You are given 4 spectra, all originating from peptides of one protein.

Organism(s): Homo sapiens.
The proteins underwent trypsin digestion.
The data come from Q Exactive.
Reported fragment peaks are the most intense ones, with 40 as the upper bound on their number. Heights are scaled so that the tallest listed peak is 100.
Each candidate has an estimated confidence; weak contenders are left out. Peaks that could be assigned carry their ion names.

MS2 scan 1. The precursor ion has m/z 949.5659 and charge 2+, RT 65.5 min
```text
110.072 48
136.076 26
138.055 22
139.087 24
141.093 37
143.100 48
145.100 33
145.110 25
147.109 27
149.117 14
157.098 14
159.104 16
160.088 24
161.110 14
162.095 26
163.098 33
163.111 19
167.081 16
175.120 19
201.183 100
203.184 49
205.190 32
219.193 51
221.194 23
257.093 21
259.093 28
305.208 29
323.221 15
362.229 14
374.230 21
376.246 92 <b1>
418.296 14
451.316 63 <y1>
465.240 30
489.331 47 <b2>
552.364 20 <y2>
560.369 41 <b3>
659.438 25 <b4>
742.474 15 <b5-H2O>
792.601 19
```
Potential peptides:
1. [+304.2054]-AIAVTVQEMVTK[+304.2054]	confident

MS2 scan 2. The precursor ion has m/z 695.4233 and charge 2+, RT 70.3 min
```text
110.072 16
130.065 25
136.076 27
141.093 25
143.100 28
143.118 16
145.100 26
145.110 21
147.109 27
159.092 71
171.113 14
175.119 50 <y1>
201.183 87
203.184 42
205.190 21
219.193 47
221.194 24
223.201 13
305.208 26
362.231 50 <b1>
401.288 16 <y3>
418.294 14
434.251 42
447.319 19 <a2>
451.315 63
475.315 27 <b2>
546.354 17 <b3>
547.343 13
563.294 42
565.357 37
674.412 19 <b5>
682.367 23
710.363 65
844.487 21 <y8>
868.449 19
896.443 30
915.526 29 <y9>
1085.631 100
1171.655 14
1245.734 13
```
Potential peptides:
1. [+304.2054]-GLAGAVSELLR	confident

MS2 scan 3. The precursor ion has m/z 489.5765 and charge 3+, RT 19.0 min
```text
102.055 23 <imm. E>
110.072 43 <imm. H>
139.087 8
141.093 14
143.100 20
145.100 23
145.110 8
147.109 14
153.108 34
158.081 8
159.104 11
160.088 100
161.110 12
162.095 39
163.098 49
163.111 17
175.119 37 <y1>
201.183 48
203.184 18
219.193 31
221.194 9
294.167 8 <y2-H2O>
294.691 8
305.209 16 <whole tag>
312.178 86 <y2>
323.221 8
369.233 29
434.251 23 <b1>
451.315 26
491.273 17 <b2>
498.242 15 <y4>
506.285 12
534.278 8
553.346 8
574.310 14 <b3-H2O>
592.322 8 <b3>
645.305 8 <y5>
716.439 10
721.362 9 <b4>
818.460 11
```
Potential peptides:
1. [+304.2054]-EGTETFADHR	confident

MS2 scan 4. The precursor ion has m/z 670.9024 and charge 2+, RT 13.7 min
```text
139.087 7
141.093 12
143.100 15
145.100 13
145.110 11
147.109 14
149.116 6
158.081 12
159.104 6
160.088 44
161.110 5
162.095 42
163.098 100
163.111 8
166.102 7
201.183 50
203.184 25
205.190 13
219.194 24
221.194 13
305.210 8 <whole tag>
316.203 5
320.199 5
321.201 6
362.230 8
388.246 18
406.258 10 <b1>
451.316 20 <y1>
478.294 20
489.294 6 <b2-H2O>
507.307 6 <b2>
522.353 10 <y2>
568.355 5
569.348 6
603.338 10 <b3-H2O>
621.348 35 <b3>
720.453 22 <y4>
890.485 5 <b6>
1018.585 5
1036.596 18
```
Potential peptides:
1. [+304.2054]-TTNPTAK[+304.2054]	confident

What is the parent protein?
Talin-1 (TLN1, Q9Y490).